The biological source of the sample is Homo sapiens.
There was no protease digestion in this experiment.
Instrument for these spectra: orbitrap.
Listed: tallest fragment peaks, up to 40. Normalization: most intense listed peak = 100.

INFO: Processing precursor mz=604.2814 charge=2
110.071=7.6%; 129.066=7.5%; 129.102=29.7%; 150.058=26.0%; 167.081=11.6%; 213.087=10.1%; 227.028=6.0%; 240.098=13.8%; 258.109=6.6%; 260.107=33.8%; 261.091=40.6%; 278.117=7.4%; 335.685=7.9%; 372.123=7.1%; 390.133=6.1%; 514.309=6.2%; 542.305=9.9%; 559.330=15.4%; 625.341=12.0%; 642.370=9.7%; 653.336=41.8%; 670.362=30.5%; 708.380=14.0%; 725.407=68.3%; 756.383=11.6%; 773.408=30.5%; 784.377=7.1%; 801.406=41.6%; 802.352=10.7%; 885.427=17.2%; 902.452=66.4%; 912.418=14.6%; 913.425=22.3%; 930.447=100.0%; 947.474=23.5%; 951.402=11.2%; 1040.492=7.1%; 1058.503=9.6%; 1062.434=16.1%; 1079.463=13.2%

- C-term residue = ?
  Methionine (M).

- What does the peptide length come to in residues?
  Residue count: 9.

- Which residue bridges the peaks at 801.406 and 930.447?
  The spacing comes out at 129.041. That corresponds to glutamate (E), residue mass 129.043.

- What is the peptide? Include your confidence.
  KQREQMEQM (very high)

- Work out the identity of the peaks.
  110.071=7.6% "?"; 129.066=7.5% "?"; 129.102=29.7% "?"; 150.058=26.0% "y1"; 167.081=11.6% "?"; 213.087=10.1% "?"; 227.028=6.0% "?"; 240.098=13.8% "int. EQ-H2O"; 258.109=6.6% "int. EQ"; 260.107=33.8% "y2-H2O"; 261.091=40.6% "y2-NH3"; 278.117=7.4% "y2"; 335.685=7.9% "b5 2+"; 372.123=7.1% "?"; 390.133=6.1% "y3-NH3"; 514.309=6.2% "a4"; 542.305=9.9% "b4"; 559.330=15.4% "?"; 625.341=12.0% "?"; 642.370=9.7% "a5"; 653.336=41.8% "b5-NH3"; 670.362=30.5% "b5"; 708.380=14.0% "?"; 725.407=68.3% "?"; 756.383=11.6% "?"; 773.408=30.5% "a6"; 784.377=7.1% "b6-NH3"; 801.406=41.6% "b6"; 802.352=10.7% "?"; 885.427=17.2% "?"; 902.452=66.4% "a7"; 912.418=14.6% "?"; 913.425=22.3% "b7-NH3"; 930.447=100.0% "b7"; 947.474=23.5% "?"; 951.402=11.2% "y7"; 1040.492=7.1% "b8-H2O"; 1058.503=9.6% "b8"; 1062.434=16.1% "y8-NH3"; 1079.463=13.2% "y8"

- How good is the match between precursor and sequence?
  -0.2 ppm, based on a calculated m/z of 604.2815.

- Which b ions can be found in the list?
  b4, b5, b6, b7 and b8.

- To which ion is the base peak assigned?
  m/z 930.447: b7, the first 7 residues (KQREQME), charge 1+.

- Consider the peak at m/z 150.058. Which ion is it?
  m/z 150.058 is y1: the last residue (M), charge 1+.